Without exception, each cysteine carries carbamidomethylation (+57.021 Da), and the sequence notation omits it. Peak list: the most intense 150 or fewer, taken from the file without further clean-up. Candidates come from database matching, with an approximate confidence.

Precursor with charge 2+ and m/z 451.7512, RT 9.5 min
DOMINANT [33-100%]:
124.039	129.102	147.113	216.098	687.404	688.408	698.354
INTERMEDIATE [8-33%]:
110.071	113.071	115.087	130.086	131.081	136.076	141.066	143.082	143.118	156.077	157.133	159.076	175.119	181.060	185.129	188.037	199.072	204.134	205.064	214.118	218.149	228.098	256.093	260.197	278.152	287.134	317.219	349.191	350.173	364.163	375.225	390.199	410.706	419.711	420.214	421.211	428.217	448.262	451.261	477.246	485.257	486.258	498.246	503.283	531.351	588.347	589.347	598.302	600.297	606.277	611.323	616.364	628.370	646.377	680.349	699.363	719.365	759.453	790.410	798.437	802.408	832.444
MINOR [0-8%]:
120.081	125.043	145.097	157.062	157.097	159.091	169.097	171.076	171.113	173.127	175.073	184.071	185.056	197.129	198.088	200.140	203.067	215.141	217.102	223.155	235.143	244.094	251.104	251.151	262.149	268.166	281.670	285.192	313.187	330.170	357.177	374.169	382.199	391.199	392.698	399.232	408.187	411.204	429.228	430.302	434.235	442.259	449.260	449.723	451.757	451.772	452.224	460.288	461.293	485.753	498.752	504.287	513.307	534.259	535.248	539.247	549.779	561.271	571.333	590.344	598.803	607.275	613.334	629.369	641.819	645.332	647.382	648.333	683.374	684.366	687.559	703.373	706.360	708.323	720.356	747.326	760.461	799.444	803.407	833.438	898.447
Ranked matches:
  SQAIQDLK (very high)
Molecular formula: C38H67N11O14
Theoretical neutral mass: 901.4869 Da
Mass error: +1.1 ppm
Intensity explained: 28%
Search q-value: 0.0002
Neutral mass: 901.488 Da
Residues whose order the peaks leave open: S1-Q2
Peak assignments: y1-H2O 129.102, y1-NH3 130.086, y1 147.113, b2-H2O 198.088, b2-NH3 199.072, b2 216.098, b2 iso1 217.102, y2 260.197, b3 287.134, internal IQD 357.177, y3 375.225, y7-H2O 2+ 399.232, internal AIQD 428.217, y4 503.283, y4 iso1 504.287, y5 616.364, y6 687.404, y6 iso1 688.408, y7-NH3 798.437, y7-NH3 iso1 799.444
Probably co-isolated: AAAVQTAIR (2+), giving b2 143.082, y1 175.119, b3 214.118, b4 313.187, y4 460.288, y5 588.347, b7 613.334

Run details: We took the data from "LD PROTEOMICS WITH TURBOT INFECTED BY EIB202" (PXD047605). In terms of species, the sample is from Scophthalmus maximus. Sample conditions: material: liver lipid droplets; time: 48 hours post-injection; treatment: PBS injection (control). Peptides were generated by digestion with trypsin. Measured on Q Exactive HF (HCD).